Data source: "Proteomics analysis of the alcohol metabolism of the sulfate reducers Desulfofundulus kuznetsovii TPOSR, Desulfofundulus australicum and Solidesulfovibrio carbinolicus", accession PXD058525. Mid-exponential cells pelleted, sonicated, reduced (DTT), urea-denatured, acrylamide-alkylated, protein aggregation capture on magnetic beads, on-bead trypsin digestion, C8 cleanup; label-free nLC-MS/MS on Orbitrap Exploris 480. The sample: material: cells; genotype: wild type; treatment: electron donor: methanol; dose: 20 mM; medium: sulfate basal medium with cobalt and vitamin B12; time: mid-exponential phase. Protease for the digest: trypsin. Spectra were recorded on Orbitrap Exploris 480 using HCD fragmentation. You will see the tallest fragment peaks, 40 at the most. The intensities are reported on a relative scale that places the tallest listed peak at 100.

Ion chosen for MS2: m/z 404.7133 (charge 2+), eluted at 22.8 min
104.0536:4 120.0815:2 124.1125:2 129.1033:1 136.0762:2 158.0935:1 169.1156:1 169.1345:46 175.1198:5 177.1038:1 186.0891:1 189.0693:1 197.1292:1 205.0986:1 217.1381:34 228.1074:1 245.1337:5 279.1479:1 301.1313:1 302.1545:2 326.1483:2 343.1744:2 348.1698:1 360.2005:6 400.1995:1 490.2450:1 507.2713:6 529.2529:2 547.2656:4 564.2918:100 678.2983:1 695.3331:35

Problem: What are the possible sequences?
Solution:
  LMGFGQR [99%]

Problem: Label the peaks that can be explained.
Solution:
mz,ion
104.0536,immonium M
120.0815,immonium F
158.0935,y1-NH3
175.1198,y1
177.1038,int. GF-CO
186.0891,int. GQ
189.0693,int. MG
205.0986,int. GF
217.1381,a2
245.1337,b2
302.1545,b3
343.1744,y3-NH3
348.1698,y6^2
360.2005,y3
490.2450,y4-NH3
507.2713,y4
547.2656,y5-NH3
564.2918,y5
695.3331,y6

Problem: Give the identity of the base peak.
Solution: Ion y5 is the peak at m/z 564.2918: the last 5 residues (GFGQR), charge 1+.